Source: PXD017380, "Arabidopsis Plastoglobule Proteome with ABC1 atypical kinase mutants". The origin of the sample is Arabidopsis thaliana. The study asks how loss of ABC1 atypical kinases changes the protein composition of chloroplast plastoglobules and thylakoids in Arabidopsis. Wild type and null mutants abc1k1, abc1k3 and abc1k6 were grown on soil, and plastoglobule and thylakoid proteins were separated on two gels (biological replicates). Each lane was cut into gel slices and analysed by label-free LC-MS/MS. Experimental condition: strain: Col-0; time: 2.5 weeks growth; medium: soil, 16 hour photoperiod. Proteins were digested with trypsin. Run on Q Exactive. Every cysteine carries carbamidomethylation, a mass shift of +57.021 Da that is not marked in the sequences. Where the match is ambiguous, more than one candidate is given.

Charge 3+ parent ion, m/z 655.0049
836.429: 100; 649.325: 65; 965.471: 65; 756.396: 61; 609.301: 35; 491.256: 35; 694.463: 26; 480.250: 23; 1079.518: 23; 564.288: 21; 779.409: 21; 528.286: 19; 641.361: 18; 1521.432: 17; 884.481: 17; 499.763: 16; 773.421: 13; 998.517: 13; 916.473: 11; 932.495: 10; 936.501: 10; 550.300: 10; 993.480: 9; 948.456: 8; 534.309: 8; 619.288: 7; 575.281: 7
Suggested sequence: LREEIDKNEGGLEAFSR
How sure: 99%
PTMs: none
Precursor error: +6.2 ppm
Share of listed intensity explained: 81%
Order not shown by the fragments: L1-E4, G11-L12, A14-R17
Labelled peaks:
836.429 → y8
649.325 → precursor-NH3³⁺
965.471 → y9
756.396 → b6
609.301 → y5
491.256 → b8-NH3²⁺
480.250 → y4
1079.518 → y10
564.288 → b9²⁺
779.409 → y7
528.286 → b4
641.361 → b5
884.481 → b7
499.763 → b8²⁺
998.517 → b8
948.456 → y9-NH3